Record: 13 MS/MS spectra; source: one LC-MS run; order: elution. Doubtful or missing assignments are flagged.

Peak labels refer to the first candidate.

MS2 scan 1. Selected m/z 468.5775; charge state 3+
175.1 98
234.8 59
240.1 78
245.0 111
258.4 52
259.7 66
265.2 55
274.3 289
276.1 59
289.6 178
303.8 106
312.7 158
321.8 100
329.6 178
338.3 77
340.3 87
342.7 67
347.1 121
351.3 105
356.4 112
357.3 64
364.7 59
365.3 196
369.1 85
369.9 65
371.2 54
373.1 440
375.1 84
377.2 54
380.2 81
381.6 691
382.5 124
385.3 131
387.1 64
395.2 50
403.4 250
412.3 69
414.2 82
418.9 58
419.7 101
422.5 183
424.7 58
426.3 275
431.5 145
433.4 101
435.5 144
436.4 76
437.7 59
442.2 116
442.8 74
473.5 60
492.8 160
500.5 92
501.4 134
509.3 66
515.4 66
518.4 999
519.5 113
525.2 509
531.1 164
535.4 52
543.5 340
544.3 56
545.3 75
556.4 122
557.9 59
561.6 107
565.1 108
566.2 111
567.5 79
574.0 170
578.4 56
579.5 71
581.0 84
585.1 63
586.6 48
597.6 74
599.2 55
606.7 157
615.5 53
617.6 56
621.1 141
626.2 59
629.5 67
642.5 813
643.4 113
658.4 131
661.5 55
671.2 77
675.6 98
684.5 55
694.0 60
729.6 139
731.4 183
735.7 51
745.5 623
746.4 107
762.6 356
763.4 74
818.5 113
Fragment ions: {"274.3": "y2 +VR", "403.4": "y3 +E", "518.4": "y4 +D", "675.6": "y5 +R[Deamidated]", "762.6": "y6 +S", "381.6": "y6++", "431.5": "y7++ +V", "525.2": "y9++ +ST", "574.0": "y10++ +P", "258.4": "b2 +KE", "543.5": "b5 +PST", "642.5": "b6 +V", "729.6": "b7 +S", "365.3": "b7++", "566.2": "b10++ +R[Deamidated]DE", "615.5": "b11++ +V", "356.4": "b7-H2O++", "321.8": "b6++ or y8+++", "501.4": "b9++ or y4-NH3", "519.5": "y4 13C", "544.3": "b5 13C", "643.4": "b6 13C", "763.4": "y6 13C"}
Candidate: KEPSTVSR[Deamidated]DEVR (90%)
Modifications: citrullination on R8
Monoisotopic mass: 1402.7052 Da
Protein: Microtubule-associated protein (MAP2, F1MEW3)
Taxon: Bos taurus

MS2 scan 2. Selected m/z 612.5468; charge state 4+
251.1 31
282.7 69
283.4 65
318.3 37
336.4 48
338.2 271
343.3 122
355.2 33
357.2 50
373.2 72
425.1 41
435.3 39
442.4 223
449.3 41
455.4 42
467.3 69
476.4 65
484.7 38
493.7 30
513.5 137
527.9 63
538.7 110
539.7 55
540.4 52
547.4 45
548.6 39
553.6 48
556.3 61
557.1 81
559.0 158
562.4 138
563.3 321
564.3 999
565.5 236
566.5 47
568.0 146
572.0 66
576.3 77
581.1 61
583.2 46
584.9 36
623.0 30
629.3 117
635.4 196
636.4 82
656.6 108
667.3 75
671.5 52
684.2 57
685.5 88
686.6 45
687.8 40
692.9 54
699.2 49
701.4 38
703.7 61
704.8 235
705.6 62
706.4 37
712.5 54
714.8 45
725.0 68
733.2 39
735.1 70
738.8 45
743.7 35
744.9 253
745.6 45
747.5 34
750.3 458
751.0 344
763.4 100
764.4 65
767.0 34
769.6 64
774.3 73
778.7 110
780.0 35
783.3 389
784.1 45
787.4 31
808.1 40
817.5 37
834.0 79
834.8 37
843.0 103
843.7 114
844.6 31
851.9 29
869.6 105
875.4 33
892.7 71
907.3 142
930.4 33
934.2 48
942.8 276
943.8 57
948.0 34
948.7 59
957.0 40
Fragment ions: {"338.2": "y2 +YR", "467.3": "y3 +E", "564.3": "y4 +P", "635.4": "y5 +A", "763.4": "y6 +Q", "783.3": "y13++", "336.4": "b3 +VVH", "442.4": "b7++", "656.6": "b11++", "778.7": "b13++ +DE", "843.0": "b14++ +E", "562.4": "b14+++", "907.3": "b15++ +Q", "942.8": "b16++ +A", "750.3": "y18+++ or b6-H2O", "565.5": "y4 13C", "636.4": "y5 13C"}
Candidate: VVHLYRN[Deamidated]GKDQDEEQAPEYR (75%); alternatively VVHLYR[Deamidated]NGKDQDEEQAPEYR (10%); alternatively VVHLYRNGKDQ[Deamidated]DEEQAPEYR (5%)
The doubt is over which residue is modified.
Protein: Myelin-oligodendrocyte glycoprotein (MOG, P55803)
Taxon: Bos taurus

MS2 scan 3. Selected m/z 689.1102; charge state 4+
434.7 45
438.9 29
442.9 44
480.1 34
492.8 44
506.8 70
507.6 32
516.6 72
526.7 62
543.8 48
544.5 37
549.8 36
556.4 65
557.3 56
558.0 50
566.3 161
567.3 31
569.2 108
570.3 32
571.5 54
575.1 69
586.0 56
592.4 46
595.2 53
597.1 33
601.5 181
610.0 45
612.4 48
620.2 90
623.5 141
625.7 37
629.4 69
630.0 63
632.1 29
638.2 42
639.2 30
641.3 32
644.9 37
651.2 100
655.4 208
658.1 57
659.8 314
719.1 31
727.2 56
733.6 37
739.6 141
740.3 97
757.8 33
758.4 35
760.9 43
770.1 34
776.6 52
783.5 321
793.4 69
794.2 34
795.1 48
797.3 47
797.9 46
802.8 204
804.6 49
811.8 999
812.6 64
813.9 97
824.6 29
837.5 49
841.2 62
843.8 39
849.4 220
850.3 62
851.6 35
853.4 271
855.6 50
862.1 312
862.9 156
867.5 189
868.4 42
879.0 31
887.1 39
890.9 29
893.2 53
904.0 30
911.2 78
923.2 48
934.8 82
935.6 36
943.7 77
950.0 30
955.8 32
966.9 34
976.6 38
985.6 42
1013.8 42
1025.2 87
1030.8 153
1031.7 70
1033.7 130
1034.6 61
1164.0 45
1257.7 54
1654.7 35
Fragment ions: {"601.5": "y10++", "739.6": "y12++ +IY", "811.8": "y14++ +GS", "862.1": "y15++ +T", "943.7": "y16++ +Y", "556.4": "b5", "867.5": "b8 +LPT", "566.3": "b10++ +YT", "569.2": "y15-H2O+++", "623.5": "y16-H2O+++", "1033.7": "y18-H2O++", "813.9": "y21-H2O+++", "651.2": "b6-H2O", "849.4": "b8-H2O", "802.8": "y14-H2O++ or y14-NH3++", "934.8": "y16-H2O++ or y16-NH3++", "850.3": "b8-H2O 13C", "868.4": "b8 13C"}
Candidate: VPVMELPTYTGSIYPTAKPYHYPK with an M+1 precursor (90%)
Modifications: none
Monoisotopic mass: 2751.3982 Da
Protein: DPP6 protein (DPP6, Q0VCF2)
Taxon: Bos taurus

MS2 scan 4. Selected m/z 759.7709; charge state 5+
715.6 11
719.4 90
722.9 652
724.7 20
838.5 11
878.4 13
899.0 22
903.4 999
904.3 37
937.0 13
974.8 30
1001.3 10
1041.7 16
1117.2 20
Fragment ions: {"903.4": "y8", "904.3": "y8 13C"}
Candidate: ISSDLDGHPVPKQAFTDVATGSLGQGLGAAC[Carbamidomethyl]GM[Oxidation]AYTGK with an M+1 precursor (50%); alternatively other (50%)

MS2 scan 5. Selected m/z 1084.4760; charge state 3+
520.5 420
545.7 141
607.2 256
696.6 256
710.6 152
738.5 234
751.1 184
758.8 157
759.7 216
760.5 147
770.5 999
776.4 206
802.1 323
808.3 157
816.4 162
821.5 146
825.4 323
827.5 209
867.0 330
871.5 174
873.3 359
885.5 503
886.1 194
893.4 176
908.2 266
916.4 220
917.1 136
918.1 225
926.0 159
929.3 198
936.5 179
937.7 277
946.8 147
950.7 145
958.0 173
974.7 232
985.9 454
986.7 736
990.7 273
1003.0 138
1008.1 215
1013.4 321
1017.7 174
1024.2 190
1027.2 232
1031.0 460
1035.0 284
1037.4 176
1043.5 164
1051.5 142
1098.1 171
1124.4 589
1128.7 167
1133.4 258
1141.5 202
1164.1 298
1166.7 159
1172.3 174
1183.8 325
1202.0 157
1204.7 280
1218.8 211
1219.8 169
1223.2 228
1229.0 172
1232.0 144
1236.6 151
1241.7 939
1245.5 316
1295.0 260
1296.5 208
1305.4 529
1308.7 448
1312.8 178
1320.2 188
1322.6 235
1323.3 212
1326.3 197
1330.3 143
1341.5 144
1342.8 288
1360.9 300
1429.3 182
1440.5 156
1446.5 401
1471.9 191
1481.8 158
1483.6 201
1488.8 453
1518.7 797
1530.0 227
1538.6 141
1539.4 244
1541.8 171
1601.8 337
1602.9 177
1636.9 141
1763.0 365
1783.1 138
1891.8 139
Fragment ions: {"520.5": "y4", "770.5": "y6 +YS", "885.5": "y7 +D", "986.7": "y8 +T", "1245.5": "y10 +MQ", "1360.9": "y11 +D", "1488.8": "y12 +Q", "1601.8": "y13 +L", "867.0": "y14++ +M", "916.4": "y15++ +V", "1172.3": "y19++", "1229.0": "y20++ +L", "1440.5": "y24++", "1051.5": "y27+++ +SQG", "1218.8": "b11", "710.6": "b13++ +SN", "1518.7": "b14 +V", "825.4": "b15++ +M", "1763.0": "b16 +L", "1133.4": "b20++", "1183.8": "b21++ +T", "1446.5": "b25++", "751.1": "b14-H2O++", "873.3": "b16-H2O++", "1219.8": "b11 13C", "1602.9": "y13 13C"}
Candidate: VSQGHNGDLYFSNVMLQDMQTDYSC[Carbamidomethyl]NAR with an M+1 precursor (75%); alternatively VSQGHNGDLYFSN[Deamidated]VMLQDMQTDYSC[Carbamidomethyl]NAR (5%); alternatively other (20%)
Deamidation and a 13C precursor both add about 1 Da.

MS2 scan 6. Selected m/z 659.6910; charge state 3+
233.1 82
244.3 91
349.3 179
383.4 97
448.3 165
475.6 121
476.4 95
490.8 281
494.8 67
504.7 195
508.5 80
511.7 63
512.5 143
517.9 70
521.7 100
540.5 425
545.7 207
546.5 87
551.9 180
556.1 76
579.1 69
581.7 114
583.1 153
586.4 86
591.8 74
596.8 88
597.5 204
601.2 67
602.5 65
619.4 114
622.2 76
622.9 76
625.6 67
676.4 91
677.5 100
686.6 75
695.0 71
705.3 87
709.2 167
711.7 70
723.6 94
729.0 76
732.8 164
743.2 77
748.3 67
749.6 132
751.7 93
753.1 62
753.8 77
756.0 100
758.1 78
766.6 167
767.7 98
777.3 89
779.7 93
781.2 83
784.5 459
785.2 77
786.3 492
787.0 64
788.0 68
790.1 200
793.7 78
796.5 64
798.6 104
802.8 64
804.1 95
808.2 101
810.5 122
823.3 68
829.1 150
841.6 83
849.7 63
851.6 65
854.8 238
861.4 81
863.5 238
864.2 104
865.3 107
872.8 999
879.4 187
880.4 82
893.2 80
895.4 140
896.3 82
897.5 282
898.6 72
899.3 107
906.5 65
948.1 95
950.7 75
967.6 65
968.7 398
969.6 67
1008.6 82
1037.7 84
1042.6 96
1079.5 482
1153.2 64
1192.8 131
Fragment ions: {"349.3": "y3 +TTK", "512.5": "y4 +Y", "784.5": "y7 +NSA", "897.5": "y8 +I", "968.7": "y9 +A", "695.0": "y13++", "751.7": "y14++ +L", "808.2": "y15++ +L", "872.8": "y16++ +E", "233.1": "b2 +TM", "895.4": "b8", "448.3": "b8++", "1008.6": "b9 +I", "504.7": "b9++", "1079.5": "b10 +A", "540.5": "b10++", "1192.8": "b11 +I", "596.8": "b11++", "865.3": "b16++", "796.5": "a7", "896.3": "b8 13C", "898.6": "y8 13C", "969.6": "y9 13C"}
Candidate: TMELLVHAIAINSAYTTK with an M+1 precursor (99%)
Modifications: none
Monoisotopic mass: 1975.0448 Da
Protein: Calcium-transporting ATPase (ATP2B2, A0AAA9TEJ1)
Taxon: Bos taurus

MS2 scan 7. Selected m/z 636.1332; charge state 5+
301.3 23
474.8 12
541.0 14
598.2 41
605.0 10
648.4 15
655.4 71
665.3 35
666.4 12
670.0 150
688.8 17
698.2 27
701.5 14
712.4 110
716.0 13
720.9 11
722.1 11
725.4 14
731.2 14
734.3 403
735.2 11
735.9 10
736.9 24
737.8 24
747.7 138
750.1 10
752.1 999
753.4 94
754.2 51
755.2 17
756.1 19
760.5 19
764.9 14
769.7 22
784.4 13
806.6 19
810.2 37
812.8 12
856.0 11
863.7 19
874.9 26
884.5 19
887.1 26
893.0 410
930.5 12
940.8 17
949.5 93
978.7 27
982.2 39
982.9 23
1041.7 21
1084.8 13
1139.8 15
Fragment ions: {"982.2": "y17++", "893.0": "y23+++", "949.5": "y25+++ +GI", "598.2": "b7", "874.9": "y15-H2O++"}
Candidate: TAASGIPYHSEVPVSLKEAIC[Carbamidomethyl]EVALDYKK with an M+1 precursor (50%); alternatively DGKPRAMAVTRSASSTSSGSNSNVLVPVSWK (30%); alternatively other (20%)
The evidence is split between these peptides.

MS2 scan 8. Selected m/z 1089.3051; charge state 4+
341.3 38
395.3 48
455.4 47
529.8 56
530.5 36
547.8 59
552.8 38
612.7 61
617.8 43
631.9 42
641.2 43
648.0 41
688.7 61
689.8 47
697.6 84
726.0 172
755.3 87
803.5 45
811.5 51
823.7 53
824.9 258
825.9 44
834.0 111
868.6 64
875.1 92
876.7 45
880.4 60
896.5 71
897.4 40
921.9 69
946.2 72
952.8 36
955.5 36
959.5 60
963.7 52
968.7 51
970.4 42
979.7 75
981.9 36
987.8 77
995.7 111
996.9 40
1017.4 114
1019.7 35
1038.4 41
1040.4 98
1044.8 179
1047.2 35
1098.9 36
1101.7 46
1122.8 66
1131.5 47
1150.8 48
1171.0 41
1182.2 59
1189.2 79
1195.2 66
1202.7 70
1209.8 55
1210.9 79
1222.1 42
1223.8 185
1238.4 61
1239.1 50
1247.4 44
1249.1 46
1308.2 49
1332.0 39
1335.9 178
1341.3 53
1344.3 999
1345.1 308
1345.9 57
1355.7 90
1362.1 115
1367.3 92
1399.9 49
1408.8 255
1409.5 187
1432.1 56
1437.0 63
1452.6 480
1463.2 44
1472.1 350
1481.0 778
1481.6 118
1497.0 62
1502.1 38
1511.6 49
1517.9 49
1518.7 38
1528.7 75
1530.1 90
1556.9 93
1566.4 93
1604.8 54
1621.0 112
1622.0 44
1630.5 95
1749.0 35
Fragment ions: {"876.7": "y8", "963.7": "y9 +S", "1621.0": "y15", "1749.0": "y16 +K", "875.1": "y16++", "1238.4": "y22++", "1344.3": "y24++ +PD", "1408.8": "y25++ +E", "1452.6": "y26++ +S", "1481.0": "y27++ +G", "1630.5": "y30++ +EGL", "823.7": "b8", "995.7": "b10 +TA", "1223.8": "b12 +VE", "697.6": "b14++ +GL", "726.0": "b15++ +G", "834.0": "b17++ +SE", "1367.3": "b26++", "1355.7": "y38-H2O+++", "1472.1": "y27-H2O++ or b28++", "996.9": "b10 13C", "1622.0": "y15 13C"}
Candidate: AAEPDKNPTAVEGLGSEPDNLVITWKPLNGFESNGPGLQYK with an M+1 precursor (90%)
Modifications: none
Monoisotopic mass: 4352.1601 Da

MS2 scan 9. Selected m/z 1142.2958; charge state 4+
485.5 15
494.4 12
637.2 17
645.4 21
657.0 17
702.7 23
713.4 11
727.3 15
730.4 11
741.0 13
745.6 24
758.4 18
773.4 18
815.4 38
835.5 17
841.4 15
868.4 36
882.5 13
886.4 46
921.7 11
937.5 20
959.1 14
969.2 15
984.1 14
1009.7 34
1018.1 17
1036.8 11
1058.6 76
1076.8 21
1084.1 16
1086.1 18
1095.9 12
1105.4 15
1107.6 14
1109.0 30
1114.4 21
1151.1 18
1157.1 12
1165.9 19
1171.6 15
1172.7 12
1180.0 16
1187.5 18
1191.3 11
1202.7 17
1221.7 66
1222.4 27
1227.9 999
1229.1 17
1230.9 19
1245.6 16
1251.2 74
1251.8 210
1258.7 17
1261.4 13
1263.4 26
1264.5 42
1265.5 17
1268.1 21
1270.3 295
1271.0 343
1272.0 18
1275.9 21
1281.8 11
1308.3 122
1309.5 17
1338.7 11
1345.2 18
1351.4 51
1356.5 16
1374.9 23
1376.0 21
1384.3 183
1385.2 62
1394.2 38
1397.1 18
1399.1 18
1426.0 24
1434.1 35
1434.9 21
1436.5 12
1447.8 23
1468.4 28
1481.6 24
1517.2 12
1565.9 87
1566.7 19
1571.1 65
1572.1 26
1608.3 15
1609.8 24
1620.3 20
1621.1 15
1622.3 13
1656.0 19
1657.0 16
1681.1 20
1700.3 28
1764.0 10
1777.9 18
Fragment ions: {"1565.9": "y14", "1384.3": "y25++", "1009.7": "y27+++ +C[Carbamidomethyl]V", "1620.3": "y29++ +VN", "645.4": "b5", "815.4": "b7 +LG", "886.4": "b8 +A", "1271.0": "y23-NH3++", "868.4": "b8-H2O", "1270.3": "y23-H2O++ or y36+++"}
Candidate: ILC[Carbamidomethyl]EELGAPANSAVNC[Carbamidomethyl]VPLEDFGGHHPDPNLTYAADLVETMK with an M+1 precursor (90%)
Modifications: carbamidomethylation on C3 and carbamidomethylation on C16
Monoisotopic mass: 4564.1349 Da

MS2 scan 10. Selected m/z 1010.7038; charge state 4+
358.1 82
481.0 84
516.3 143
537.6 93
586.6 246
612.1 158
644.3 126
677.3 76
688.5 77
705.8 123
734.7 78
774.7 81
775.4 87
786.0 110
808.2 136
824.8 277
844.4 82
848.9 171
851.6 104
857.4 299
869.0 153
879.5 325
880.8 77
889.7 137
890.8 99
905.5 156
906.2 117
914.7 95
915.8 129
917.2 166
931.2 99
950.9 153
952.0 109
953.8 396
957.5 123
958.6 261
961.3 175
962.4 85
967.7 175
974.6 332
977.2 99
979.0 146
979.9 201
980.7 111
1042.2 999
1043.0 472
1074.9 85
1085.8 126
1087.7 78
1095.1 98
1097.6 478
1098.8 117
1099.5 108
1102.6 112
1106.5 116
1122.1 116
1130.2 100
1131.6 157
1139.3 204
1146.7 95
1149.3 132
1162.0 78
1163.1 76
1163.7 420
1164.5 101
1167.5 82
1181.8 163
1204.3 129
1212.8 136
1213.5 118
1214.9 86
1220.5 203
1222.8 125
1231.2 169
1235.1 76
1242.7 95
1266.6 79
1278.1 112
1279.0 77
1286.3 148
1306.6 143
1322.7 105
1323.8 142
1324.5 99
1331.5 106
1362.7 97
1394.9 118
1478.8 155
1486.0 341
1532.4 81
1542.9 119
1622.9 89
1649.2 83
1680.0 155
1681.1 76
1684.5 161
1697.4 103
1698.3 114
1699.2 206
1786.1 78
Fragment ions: {"516.3": "y4", "644.3": "y6 +GA", "775.4": "y7 +M", "1322.7": "y12", "1486.0": "y13 +Y", "1042.2": "y19++", "1163.7": "y21++ +N[Deamidated]Q", "612.1": "b11++", "857.4": "b15++", "979.0": "b17++ +N[Deamidated]Q", "1306.6": "b12-NH3", "1106.5": "y20++ or y29+++"}
Candidate: GQSSFSKEELETC[Carbamidomethyl]MVN[Deamidated]QAPGC[Carbamidomethyl]PDYSILSFMGAFHGR with an M+1 precursor (45%); alternatively GQSSFSKEELETC[Carbamidomethyl]MVNQ[Deamidated]APGC[Carbamidomethyl]PDYSILSFMGAFHGR with an M+1 precursor (30%); alternatively GQSSFSKEELETC[Carbamidomethyl]MVNQAPGC[Carbamidomethyl]PDYSILSFMGAFHGR with an M+2 precursor (10%); alternatively other (15%)
Deamidation and a 13C precursor both add about 1 Da.
Protein: 4-aminobutyrate aminotransferase, mitochondrial (ABAT, F1MFB7)
Taxon: Bos taurus

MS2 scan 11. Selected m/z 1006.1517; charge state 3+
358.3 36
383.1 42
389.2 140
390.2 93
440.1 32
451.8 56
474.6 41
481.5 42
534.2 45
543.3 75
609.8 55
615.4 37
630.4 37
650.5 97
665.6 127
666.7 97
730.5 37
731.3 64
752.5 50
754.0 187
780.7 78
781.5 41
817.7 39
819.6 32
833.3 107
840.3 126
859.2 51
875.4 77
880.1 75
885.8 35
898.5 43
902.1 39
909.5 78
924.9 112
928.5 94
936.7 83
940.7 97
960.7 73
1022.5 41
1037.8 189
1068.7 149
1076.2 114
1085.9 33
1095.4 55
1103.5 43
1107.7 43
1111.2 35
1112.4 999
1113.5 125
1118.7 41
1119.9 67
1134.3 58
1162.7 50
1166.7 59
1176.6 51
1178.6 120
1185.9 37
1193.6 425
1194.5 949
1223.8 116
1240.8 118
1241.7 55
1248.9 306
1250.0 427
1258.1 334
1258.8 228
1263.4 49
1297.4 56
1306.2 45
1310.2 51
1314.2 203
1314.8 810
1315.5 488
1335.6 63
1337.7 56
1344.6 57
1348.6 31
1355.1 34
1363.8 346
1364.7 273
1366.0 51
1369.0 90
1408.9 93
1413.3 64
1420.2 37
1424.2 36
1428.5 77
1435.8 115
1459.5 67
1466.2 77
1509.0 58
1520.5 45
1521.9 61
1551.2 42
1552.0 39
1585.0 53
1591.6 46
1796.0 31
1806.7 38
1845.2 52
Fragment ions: {"665.6": "y5", "909.5": "y7 +ED", "1107.7": "y9 +VV", "1435.8": "y12 +AEK", "840.3": "y14++ +QD", "875.4": "y15++ +A", "1068.7": "y18++ +AWE", "1112.4": "y19++ +S", "1193.6": "y20++ +Y", "1258.1": "y21++ +Q", "1314.2": "y22++ +L", "1363.8": "y23++ +V", "1428.5": "y24++ +E", "389.2": "b3 +C[Carbamidomethyl]EV", "630.4": "b5 +LQ", "1337.7": "b11", "1118.7": "b19++", "1248.9": "y21-H2O++", "1223.8": "b21-H2O++"}
Candidate: C[Carbamidomethyl]EVLQYSAWEAQDAEKVVEDIEYLK with an M+1 precursor (95%)
Modifications: carbamidomethylation on C1
Monoisotopic mass: 3014.4219 Da
Protein: NADH dehydrogenase [ubiquinone] 1 alpha subcomplex subunit 10, mitochondrial (NDUFA10, P34942)
Taxon: Bos taurus

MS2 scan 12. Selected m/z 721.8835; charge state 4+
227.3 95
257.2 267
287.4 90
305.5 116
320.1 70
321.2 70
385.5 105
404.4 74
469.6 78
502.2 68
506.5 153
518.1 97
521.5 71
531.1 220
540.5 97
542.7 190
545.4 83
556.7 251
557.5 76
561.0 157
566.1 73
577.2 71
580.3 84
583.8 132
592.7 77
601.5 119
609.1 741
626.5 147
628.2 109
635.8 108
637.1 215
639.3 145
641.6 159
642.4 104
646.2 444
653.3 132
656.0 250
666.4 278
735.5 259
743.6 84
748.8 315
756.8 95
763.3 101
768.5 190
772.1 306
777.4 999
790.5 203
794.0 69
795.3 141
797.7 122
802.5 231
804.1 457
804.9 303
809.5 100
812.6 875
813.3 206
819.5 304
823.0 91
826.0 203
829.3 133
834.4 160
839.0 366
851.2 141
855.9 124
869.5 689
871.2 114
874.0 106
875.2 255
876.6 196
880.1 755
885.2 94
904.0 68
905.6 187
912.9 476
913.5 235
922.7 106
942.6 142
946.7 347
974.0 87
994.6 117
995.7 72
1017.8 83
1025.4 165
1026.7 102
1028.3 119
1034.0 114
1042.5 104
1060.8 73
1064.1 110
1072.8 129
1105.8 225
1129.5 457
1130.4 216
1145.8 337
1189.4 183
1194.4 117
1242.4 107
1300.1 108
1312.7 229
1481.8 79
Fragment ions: {"946.7": "y8", "666.4": "y12++", "1072.8": "y19++", "257.2": "b2 +KQ", "656.0": "b11++", "777.4": "b13++ +IE", "812.6": "b14++ +A", "869.5": "b15++ +I", "912.9": "b16++ +S", "609.1": "b16+++", "922.7": "b8-H2O", "1129.5": "b20++ or y10-H2O"}
Candidate: KQEIIKVTEQLIEAISNGDFESYTK with an M+1 precursor (65%); alternatively KQEIIKVTEQ[Deamidated]LIEAISNGDFESYTK (15%); alternatively other (20%)
Deamidation and a 13C precursor both add about 1 Da.

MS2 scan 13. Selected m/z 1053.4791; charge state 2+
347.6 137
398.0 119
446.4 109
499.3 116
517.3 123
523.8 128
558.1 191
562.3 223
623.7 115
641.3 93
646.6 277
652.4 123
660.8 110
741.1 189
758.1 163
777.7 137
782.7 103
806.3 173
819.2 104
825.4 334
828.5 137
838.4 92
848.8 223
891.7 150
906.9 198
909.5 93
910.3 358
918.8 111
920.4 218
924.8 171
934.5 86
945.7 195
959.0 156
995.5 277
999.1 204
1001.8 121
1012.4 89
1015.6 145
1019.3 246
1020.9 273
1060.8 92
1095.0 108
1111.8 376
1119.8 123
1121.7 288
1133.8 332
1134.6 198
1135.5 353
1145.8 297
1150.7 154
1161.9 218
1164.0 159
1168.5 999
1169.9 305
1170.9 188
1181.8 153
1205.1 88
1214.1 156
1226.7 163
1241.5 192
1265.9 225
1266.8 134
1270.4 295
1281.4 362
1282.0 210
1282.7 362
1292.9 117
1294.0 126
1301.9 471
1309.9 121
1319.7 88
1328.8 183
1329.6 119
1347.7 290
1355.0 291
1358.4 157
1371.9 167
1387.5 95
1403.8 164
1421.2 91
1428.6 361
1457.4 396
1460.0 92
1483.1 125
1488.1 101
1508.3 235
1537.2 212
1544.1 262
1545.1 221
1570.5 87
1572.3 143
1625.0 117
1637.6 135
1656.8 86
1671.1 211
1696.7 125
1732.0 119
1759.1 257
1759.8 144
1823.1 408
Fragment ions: {"446.4": "y4", "517.3": "y5 +A", "646.6": "y6 +E", "777.7": "y7 +M", "1168.5": "y10 +DEF", "1281.4": "y11 +L", "1428.6": "y12 +F", "562.3": "b5", "1150.7": "y10-H2O", "806.3": "b7-H2O", "909.5": "a8"}
Candidate: GPEYDDFLDEFMEAVSLK with an M+1 precursor (99%)
Modifications: none
Monoisotopic mass: 2103.9347 Da
Protein: Malic enzyme (ME1, B8Y898)
Taxon: Bos taurus

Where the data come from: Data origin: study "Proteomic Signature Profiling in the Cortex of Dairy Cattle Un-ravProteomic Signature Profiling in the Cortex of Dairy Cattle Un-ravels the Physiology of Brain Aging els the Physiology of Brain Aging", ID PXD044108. The sample was obtained from Bos taurus. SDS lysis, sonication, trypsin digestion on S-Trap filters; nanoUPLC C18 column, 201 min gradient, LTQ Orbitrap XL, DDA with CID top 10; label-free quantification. Recorded for this sample: material: brain cortex; health: healthy; treatment: aged (16-24 years). The digest was prepared with trypsin. Fragmentation used: CID. Fragment tolerance: 0.5 m/z.